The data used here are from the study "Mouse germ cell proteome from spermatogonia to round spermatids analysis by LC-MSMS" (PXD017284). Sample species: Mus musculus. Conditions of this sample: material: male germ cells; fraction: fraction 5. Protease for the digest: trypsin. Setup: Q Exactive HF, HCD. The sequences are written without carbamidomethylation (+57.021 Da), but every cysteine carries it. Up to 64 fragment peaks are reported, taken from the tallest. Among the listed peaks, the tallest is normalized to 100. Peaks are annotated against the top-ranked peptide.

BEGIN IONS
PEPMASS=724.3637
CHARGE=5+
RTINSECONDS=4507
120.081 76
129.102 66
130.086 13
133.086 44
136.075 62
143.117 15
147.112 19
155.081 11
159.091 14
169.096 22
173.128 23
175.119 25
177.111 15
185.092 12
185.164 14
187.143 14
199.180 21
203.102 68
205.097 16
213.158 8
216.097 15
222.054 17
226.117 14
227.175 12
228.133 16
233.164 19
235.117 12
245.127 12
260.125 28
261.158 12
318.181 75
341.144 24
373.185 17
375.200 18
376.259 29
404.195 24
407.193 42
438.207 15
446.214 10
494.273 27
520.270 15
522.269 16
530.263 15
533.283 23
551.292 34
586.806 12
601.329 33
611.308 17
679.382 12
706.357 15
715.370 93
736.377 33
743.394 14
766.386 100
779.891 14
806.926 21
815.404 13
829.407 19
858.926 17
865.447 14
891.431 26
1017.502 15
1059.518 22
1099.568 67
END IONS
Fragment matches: [(175.119, "y_1"), (766.386, "y_6"), (865.447, "y_7"), (1099.568, "y_9"), (736.377, "y_12++"), (779.891, "y_13++"), (520.270, "y_13+++"), (815.404, "y_14++"), (858.926, "y_15++"), (438.207, "b_4"), (551.292, "b_5"), (891.431, "b_8"), (446.214, "b_8++"), (1059.518, "b_10"), (530.263, "b_10++"), (586.806, "b_11++"), (245.127, "y_4-NH3++"), (533.283, "b_5-H2O"), (216.097, "internal GSA"), (341.144, "internal PQD"), (373.185, "internal PFQ"), (120.081, "Imm-F"), (136.075, "Imm-Y")]
Match: AQHTLPQDPAIVQSSLGSASASPFQPHVPYSPFR (90%)
Mods: none
Elemental formula: C163H245N45O49
Calculated monoisotopic mass: 3616.8063 Da
Precursor error: -6.7 ppm
Protein's organism: Mus musculus
Neutral mass: 3616.782 Da
Order taken from the database: A1-T4, P6-D8, P9-A10, V12-A19, P23-Q25, P26-H27, P29-F33